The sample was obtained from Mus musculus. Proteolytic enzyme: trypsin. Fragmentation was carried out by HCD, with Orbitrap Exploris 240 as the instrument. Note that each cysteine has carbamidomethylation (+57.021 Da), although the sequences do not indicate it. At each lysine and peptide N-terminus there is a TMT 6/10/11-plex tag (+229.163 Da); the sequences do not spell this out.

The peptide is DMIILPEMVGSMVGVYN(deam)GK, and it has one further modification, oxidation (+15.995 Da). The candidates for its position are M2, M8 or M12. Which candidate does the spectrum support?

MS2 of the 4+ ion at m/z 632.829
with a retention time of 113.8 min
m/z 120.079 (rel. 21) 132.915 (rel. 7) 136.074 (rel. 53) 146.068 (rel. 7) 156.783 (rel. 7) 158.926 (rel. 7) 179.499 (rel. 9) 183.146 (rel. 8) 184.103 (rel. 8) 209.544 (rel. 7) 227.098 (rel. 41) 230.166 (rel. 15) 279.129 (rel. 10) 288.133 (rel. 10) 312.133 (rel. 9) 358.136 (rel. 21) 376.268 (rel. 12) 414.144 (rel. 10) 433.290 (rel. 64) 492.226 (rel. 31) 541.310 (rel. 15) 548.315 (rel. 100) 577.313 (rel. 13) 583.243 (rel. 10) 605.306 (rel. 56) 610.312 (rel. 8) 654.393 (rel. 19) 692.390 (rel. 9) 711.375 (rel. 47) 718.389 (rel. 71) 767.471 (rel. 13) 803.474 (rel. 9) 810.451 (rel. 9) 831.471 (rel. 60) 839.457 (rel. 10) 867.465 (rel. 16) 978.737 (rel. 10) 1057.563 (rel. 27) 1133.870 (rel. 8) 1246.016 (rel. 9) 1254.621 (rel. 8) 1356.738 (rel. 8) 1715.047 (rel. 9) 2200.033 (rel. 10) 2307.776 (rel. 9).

DM(ox)IILPEMVGSMVGVYN(deam)GK, modified at M2. The assignment to M2 agrees with b3 at 605.306, b4 at 718.389 and b5 at 831.471, while the assignment to M8 does not. Evidence: b3 at 605.306, b4 at 718.389 and b5 at 831.471. Fits M2. Does not fit M12.

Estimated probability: 99%
Peaks accounted for: [(548.32, "y3"), (718.39, "b4"), (433.29, "y2"), (831.47, "b5"), (605.31, "b3"), (136.07, "imm Y"), (711.38, "y4"), (227.10, "internal PE"), (492.23, "b2"), (1057.56, "b7"), (358.14, "internal PEM"), (654.39, "b4-CH4SO"), (867.47, "y6"), (230.17, "cleaved tag"), (541.31, "b3-CH4SO"), (767.47, "b5-CH4SO"), (577.31, "a3"), (376.27, "y1"), (288.13, "internal MVG"), (803.47, "a5")]